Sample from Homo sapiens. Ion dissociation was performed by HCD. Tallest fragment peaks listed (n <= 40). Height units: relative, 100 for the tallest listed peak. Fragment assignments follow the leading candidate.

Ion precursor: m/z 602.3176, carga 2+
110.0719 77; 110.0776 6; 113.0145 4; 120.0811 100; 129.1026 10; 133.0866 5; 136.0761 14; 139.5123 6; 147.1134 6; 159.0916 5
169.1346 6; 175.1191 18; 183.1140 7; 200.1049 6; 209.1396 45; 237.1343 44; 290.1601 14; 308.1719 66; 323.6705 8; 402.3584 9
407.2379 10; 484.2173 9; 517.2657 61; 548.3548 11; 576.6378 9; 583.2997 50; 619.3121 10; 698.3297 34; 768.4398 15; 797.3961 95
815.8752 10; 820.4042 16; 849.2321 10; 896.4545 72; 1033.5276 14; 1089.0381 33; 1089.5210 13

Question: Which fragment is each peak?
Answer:
- y1, 175.1191
- y4, 583.2997
- y5, 698.3297
- y6, 797.3961
- y8, 1033.5276
- y8++, 517.2657
- b3, 308.1719
- b4, 407.2379
- b3-H2O, 290.1601
- internal-VH-CO, 209.1396
- internal-VH, 237.1343
- immonium H, 110.0719
- immonium F, 120.0811

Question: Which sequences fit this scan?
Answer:
1. AVHVVDFFNR	99%